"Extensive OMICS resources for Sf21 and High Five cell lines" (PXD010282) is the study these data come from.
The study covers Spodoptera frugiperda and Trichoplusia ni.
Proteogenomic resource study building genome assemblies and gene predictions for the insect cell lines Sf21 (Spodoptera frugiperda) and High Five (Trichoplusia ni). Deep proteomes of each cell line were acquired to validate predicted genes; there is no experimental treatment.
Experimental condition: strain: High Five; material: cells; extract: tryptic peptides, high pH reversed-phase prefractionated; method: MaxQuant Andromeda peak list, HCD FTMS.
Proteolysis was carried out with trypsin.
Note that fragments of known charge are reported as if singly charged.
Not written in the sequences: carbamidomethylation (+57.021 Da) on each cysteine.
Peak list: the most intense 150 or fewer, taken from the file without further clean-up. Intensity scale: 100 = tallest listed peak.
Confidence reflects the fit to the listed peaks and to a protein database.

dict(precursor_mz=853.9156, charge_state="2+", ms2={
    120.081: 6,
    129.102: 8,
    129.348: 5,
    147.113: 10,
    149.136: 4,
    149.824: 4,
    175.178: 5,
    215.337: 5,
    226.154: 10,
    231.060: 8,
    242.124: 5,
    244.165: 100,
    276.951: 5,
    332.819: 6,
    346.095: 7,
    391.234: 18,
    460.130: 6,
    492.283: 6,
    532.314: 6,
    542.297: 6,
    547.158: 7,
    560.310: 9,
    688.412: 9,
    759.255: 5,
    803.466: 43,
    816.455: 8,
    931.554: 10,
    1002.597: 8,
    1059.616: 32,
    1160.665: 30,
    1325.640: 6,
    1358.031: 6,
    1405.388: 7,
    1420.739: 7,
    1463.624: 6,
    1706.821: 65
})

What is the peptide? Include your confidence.
  DDDNSTGAKPTLTFPK (99%)

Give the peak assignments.
* 120.081 = immonium F
* 129.102 = y1-H2O
* 147.113 = y1
* 226.154 = y2-H2O
* 231.060 = b2
* 244.165 = y2
* 391.234 = y3
* 460.130 = b4
* 492.283 = y4
* 547.158 = b5
* 560.310 = int PTLTF
* 803.466 = y7
* 931.554 = y8
* 1002.597 = y9
* 1059.616 = y10
* 1160.665 = y11
* 1706.821 = p